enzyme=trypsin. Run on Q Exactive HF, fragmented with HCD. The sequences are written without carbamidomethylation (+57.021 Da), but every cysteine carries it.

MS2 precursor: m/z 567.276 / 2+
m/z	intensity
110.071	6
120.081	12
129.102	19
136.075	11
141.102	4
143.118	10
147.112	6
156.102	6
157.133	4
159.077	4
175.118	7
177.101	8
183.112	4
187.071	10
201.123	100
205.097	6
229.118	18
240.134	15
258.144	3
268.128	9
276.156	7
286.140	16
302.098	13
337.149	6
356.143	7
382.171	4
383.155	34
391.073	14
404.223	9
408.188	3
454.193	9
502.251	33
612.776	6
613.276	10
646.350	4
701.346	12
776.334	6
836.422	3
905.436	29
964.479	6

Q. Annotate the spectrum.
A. 147.112 y1 | 276.156 y2 | 502.251 y4 | 701.346 y6 | 905.436 y8 | 229.118 b2 | 286.140 b3 | 129.102 y1-H2O | 268.128 b3-H2O | 201.123 a2 | 258.144 a3 | 177.101 GF-CO internal | 205.097 GF internal | 356.143 PEE internal | 120.081 imm F

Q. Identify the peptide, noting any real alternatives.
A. DIGFAQPEEK (99%)